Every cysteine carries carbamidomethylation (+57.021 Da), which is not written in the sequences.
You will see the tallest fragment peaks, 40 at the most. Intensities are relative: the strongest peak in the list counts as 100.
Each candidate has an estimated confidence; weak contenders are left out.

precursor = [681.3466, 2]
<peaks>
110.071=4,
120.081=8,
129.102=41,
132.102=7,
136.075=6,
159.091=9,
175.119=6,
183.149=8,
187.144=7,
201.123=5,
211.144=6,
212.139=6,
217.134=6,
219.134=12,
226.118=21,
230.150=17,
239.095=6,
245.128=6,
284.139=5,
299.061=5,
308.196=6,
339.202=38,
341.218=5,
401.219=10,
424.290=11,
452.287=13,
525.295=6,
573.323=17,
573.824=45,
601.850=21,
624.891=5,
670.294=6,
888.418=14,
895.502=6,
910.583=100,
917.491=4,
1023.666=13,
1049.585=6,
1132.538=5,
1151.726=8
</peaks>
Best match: TKPFPWSGNQSL
Confidence in the match: 0.80
Peak identities:
immonium F: 120.081
y1: 132.102
immonium W: 159.091
y2-18: 201.123
b2-18: 212.139
y2: 219.134
b2: 230.150
y8: 888.418
y10: 1132.538

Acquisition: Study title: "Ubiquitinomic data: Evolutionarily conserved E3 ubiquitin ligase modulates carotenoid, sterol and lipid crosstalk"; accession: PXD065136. Origin (species): Phaffia rhodozyma. Sample conditions: strain: CBS 6938; genotype: wild type; material: cells; time: 12 h culture; extract: K-ε-GG ubiquitin remnant peptide enrichment. Protease: trypsin. The instrument was Q Exactive HF-X, and the fragmentation method was HCD.